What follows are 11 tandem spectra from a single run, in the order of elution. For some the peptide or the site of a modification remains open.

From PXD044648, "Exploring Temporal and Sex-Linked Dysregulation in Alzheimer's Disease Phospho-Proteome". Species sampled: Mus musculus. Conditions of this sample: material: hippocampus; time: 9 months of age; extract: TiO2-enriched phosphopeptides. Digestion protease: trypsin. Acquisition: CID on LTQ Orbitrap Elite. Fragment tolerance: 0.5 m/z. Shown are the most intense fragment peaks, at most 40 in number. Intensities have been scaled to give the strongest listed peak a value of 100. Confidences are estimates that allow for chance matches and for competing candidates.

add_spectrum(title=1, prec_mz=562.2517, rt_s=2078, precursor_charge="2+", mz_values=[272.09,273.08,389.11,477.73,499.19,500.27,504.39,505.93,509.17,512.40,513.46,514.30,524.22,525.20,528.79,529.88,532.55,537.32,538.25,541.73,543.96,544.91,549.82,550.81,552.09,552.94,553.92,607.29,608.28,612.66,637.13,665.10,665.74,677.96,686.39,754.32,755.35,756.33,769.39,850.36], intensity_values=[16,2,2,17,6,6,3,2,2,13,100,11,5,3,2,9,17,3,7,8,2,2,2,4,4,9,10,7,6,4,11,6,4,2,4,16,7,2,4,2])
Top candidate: LC(cam)DKPAS(ph)PR - medium, 80%; or something unlisted - very low, 20%
Peak labels:
272.09	y2
389.11	b3
499.19	b4-H2O
500.27	b4-NH3
505.93	y8(2+)
509.17	y5-H3PO4
513.46	parent-H3PO4(2+)
607.29	y5
637.13	y6-H3PO4
754.32	b7-H3PO4
755.35	b7-H3PO4 isotope
850.36	y7

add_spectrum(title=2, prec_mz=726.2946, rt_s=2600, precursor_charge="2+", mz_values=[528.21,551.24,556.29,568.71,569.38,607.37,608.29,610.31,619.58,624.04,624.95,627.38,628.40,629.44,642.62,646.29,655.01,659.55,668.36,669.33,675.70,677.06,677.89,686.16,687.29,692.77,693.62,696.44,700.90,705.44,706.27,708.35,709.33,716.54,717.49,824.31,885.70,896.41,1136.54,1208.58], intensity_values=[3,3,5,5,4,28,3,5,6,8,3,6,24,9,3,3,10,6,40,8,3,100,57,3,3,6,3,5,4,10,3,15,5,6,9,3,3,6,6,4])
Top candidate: unknown

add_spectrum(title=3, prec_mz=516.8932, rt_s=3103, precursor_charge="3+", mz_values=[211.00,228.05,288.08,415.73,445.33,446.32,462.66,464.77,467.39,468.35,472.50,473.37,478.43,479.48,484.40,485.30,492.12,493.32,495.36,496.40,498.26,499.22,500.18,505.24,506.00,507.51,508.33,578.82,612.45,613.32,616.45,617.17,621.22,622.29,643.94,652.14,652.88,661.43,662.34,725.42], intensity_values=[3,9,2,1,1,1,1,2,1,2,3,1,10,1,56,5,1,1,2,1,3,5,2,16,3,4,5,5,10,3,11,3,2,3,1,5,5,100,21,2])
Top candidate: VQPHGS(ph)LEQC(cam)WK - fairly high, 90%
Peak labels:
228.05	b2
464.77	b8(2+)
484.40	parent-H3PO4(3+)
612.45	y10-H3PO4(2+) or y9(2+)
621.22	y4
661.43	y10(2+)

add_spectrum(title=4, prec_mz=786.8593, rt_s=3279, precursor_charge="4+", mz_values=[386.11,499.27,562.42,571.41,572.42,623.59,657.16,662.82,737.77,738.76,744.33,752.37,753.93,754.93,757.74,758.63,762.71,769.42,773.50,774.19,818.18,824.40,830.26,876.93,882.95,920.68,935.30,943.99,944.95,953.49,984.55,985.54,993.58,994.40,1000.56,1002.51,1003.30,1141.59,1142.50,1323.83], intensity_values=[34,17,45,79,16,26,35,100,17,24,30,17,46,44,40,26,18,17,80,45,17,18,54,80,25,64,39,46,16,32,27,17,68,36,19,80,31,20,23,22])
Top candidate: SAT(ph)PATDGRAT(ph)PATEESTVPATQSSALPAAK - very low, 10%; or SATPATDGRAT(ph)PATEES(ph)TVPATQSSALPAAK - very low, 10%; or SAT(ph)PATDGRATPATEES(ph)TVPATQSSALPAAK - very low, 10%; or something unlisted - medium, 70%
These differ only in where the modification sits.
Peak labels (best match):
386.11	y4
499.27	y5
571.41	y12(2+)
657.16	y7
744.33	y8
762.71	parent-H3PO4(4+)
1002.51	b19(2+)
1141.59	y12
1323.83	b26(2+)

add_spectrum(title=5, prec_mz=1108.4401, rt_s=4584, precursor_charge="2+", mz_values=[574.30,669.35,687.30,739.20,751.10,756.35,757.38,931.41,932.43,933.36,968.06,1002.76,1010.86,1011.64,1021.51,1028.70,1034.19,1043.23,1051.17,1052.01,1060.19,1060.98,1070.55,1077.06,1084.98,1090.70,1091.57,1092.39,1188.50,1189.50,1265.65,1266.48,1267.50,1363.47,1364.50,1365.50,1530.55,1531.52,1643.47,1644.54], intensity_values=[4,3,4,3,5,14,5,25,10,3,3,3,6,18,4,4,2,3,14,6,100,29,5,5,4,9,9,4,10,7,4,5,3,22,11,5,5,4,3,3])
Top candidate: no reliable match

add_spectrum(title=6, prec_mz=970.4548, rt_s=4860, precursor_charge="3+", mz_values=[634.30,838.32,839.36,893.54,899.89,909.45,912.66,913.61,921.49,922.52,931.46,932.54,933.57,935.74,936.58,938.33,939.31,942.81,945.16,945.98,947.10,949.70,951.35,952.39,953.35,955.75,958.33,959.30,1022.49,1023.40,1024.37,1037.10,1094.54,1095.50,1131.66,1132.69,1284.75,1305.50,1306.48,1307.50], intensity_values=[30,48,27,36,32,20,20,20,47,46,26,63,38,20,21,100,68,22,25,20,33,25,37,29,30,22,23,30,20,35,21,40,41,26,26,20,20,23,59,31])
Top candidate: unidentified

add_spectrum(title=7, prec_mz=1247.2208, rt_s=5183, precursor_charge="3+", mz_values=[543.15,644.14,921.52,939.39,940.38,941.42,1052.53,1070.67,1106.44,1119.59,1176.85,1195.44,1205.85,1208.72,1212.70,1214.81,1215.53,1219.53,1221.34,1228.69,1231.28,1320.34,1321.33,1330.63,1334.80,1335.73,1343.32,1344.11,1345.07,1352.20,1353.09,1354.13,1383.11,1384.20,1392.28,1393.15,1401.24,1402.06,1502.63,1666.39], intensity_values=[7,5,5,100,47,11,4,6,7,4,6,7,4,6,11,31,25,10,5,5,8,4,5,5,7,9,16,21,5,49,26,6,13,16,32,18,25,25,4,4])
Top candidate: GHDLSPLASDILTNTS(ph)GSM(ox)DEGDDYLPPTTPAVEK - very low, 25%; or GHDLSPLASDILTNTSGS(ph)M(ox)DEGDDYLPPTTPAVEK - very low, 20%; or GHDLS(ph)PLASDILTNTSGSM(ox)DEGDDYLPPTTPAVEK - very low, 20%; or GHDLSPLASDILTNT(ph)SGSM(ox)DEGDDYLPPTTPAVEK - very low, 10%; or something unlisted - very low, 25%
These differ only in where the modification sits.
Peak labels (best match):
543.15	y5
644.14	y6
921.52	y9-H2O
939.39	y9
940.38	y9 isotope
1052.53	y10
1070.67	b21-H3PO4(2+)
1106.44	b11
1119.59	b21(2+)
1205.85	b23(2+)
1214.81	parent-H3PO4(3+)
1215.53	y11
1219.53	b12
1330.63	y12
1335.73	b25-H2O(2+)
1352.20	b26-H3PO4(2+)
1383.11	y26-H3PO4(2+)
1401.24	b26(2+)
1502.63	y14

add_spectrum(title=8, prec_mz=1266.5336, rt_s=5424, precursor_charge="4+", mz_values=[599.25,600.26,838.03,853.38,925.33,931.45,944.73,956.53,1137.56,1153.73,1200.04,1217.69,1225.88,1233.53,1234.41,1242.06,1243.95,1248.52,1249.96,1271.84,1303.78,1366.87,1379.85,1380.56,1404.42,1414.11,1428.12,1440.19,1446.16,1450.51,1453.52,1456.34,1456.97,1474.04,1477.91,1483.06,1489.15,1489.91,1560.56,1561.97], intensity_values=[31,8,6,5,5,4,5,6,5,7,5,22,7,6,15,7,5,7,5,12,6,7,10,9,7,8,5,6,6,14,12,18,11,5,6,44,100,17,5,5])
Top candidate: unknown

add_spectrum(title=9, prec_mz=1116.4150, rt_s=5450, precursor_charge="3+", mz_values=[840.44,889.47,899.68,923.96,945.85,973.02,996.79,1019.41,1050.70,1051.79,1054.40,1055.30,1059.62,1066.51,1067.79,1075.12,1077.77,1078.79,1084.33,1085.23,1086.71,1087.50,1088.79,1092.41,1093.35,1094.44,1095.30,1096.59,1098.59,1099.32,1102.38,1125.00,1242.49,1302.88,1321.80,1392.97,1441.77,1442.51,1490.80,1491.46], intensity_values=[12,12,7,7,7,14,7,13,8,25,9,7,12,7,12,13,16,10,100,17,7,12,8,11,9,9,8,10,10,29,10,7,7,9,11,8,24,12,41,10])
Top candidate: none found

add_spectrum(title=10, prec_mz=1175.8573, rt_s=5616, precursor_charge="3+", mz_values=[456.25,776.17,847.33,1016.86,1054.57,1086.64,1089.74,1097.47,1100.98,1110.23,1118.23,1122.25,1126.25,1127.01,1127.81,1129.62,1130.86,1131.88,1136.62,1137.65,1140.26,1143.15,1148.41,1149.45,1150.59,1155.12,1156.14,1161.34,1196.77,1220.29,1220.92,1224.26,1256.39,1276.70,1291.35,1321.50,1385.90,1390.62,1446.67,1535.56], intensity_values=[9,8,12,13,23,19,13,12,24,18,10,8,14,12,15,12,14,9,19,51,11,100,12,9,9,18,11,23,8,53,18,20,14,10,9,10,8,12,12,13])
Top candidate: unassigned

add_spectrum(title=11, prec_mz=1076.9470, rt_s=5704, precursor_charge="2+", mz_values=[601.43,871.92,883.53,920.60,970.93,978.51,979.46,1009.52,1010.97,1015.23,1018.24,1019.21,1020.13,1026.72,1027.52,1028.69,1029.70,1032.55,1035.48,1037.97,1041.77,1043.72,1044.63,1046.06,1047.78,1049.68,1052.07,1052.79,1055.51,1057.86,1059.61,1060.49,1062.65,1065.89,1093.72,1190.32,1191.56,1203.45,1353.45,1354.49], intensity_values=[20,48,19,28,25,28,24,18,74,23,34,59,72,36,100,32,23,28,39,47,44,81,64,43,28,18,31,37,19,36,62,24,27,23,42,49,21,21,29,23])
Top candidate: none found